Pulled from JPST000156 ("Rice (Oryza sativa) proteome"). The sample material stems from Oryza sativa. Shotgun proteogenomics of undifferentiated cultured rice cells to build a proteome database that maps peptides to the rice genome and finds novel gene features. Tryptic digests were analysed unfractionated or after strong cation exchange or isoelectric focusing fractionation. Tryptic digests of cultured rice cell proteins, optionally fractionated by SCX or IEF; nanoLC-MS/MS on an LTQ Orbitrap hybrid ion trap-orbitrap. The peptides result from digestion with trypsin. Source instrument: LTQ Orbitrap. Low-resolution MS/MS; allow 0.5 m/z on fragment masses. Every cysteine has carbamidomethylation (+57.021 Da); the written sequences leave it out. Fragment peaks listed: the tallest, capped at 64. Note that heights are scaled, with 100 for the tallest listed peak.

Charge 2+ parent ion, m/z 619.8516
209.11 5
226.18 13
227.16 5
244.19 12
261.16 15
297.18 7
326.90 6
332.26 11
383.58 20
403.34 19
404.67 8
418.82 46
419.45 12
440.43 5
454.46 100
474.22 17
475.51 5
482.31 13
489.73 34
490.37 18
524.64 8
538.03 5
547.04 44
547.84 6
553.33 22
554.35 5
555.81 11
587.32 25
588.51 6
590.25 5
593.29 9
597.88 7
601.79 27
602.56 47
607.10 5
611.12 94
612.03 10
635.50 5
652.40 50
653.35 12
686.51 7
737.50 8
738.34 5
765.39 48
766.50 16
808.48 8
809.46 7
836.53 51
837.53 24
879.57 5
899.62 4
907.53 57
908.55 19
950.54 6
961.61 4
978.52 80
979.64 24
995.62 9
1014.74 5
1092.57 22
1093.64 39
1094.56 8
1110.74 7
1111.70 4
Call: SRTHAVLAAANK 99%
PTMs: none | Molecular formula: C52H91N19O16 | Intensity explained: 72% | Observed mass: 1237.689 Da
Peak annotations: 261.16 (y2), 332.26 (y3), 403.34 (y4), 474.22 (y5), 587.32 (y6), 686.51 (y7), 995.62 (y10), 244.19 (b2), 482.31 (b4), 553.33 (b5), 652.40 (b6), 765.39 (b7), 836.53 (b8), 418.82 (b8^2), 907.53 (b9), 454.46 (b9^2), 978.52 (b10), 1092.57 (b11), 547.04 (b11^2), 226.18 (b2-H2O), 961.61 (b10-NH3), 737.50 (a7), 808.48 (a8), 879.57 (a9), 950.54 (a10), 611.12 (parent-H2O^2), 554.35 (b5 isotope), 588.51 (y6 isotope), 653.35 (b6 isotope), 766.50 (b7 isotope), 837.53 (b8 isotope), 908.55 (b9 isotope), 979.64 (b10 isotope)